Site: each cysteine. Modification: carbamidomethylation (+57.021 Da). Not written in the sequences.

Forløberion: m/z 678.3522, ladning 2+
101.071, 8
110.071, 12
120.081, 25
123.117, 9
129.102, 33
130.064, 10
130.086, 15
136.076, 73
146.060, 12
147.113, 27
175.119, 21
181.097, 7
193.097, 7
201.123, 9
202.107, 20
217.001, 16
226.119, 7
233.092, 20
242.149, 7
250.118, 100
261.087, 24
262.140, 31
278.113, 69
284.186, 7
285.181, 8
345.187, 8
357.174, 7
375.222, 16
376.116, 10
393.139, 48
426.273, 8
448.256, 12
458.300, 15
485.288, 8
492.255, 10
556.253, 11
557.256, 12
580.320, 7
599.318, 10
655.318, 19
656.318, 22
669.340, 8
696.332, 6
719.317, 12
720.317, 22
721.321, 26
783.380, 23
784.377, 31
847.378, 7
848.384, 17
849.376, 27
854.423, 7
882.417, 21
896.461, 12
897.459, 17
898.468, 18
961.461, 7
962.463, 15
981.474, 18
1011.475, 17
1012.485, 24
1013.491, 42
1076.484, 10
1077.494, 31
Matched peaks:
| m/z | ion |
|---|---|
| 147.113 | y1 |
| 262.140 | y2 |
| 375.222 | y3 |
| 696.332 | b6 |
| 882.417 | b7 |
| 981.474 | b8 |
| 129.102 | y1-H2O |
| 130.086 | y1-NH3 |
| 854.423 | a7 |
| 669.340 | parent-H2O^2+ |
| 120.081 | Imm-F |
| 136.076 | Imm-Y |
Potential peptides:
1. (ac)-GSFKYAWVLDK, probability 0.35
Measured neutral mass: 1354.690 Da

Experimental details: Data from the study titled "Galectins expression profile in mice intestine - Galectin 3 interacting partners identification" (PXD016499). Organism: Mus musculus. Sample conditions: strain: C57BL/6; material: jejunum enterocytes. The proteins were cleaved with trypsin. Fragmentation = HCD.